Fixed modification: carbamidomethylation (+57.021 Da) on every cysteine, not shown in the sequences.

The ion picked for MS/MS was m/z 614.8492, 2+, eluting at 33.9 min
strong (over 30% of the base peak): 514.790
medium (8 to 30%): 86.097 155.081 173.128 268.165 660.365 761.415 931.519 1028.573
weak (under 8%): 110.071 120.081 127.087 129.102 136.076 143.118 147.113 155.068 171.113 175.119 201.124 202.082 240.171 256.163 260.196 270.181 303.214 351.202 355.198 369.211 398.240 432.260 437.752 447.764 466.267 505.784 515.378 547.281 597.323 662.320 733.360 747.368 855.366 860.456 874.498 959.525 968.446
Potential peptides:
* SLPGLTIDEKR (prob. 50%)
* SLPGITIDEKR (prob. 50%)
Mass alone cannot separate the I and L versions.
Ions assigned (first sequence): 86.097 imm L/I; 127.087 internal-PG-28; 143.118 internal-GL-28; 155.081 internal-PG; 171.113 internal-GL; 173.128 a2; 175.119 y1; 201.124 b2; 268.165 internal-LPG; 270.181 a3; 303.214 y2; 355.198 b4; 369.211 internal-PGLT; 432.260 y3; 437.752 y7^2+; 466.267 y8^2+; 505.784 y9-18^2+; 514.790 y9^2+; 547.281 y4; 597.323 internal-PGLTID; 660.365 y5; 761.415 y6; 874.498 y7; 931.519 y8; 1028.573 y9

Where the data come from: Protein cleavage by trypsin. Instrument used: Q Exactive HF.